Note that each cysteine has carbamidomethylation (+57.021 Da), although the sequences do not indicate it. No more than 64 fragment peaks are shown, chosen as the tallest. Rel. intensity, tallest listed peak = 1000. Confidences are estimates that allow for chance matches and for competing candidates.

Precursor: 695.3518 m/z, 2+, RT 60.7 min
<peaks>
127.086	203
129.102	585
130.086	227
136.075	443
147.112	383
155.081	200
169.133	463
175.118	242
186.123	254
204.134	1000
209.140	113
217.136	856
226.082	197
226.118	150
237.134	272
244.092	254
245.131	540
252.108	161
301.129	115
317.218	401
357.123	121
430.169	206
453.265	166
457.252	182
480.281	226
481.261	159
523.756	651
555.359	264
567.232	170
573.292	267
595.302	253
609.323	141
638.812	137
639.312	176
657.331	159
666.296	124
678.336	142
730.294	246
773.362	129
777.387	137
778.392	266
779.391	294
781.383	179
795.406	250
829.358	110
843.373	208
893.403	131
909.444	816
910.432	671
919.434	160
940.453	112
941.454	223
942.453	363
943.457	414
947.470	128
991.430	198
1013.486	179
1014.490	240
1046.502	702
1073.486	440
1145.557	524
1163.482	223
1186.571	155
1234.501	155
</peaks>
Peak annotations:
mz,ion
147.112,y1
204.134,y2
317.218,y3
480.281,y4
609.323,y5
795.406,y6
909.444,y7
1046.502,y8
523.756,y8++
1145.557,y9
573.292,y9++
638.812,y10++
245.131,b2
481.261,b4
595.302,b5
781.383,b6
910.432,b7
1073.486,b8
1186.571,b9
129.102,y1-H2O
130.086,y1-NH3
186.123,y2-H2O
777.387,y6-H2O
893.403,b7-NH3
217.136,a2
453.265,a4
209.140,internal VH-CO
237.134,internal VH
252.108,internal HN
301.129,internal NW
430.169,internal NWE
567.232,internal HNWE
136.075,imm(Y)
639.312,y10++ isotope
Best match: LMVHNWEYLGK
Probability: 99%
Modifications: none
Monoisotopic mass: 1388.6911 Da
Mass error: -1.5 ppm
Bond coverage: 10 of 10
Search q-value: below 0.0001
Protein: V-type proton ATPase subunit H (ATP6V1H, Q9UI12)
Location: 459-469
Species: Homo sapiens
Stretches of unproven order: none

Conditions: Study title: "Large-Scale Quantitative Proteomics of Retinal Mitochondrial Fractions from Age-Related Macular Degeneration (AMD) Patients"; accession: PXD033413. Sample organism: Homo sapiens. Sample conditions: material: retinal pigment epithelium, organelle-enriched fraction; clinical group: early AMD (Minnesota Grading System stage 2). Digestion enzyme: trypsin. Mass spectrometer used: Orbitrap Fusion Lumos.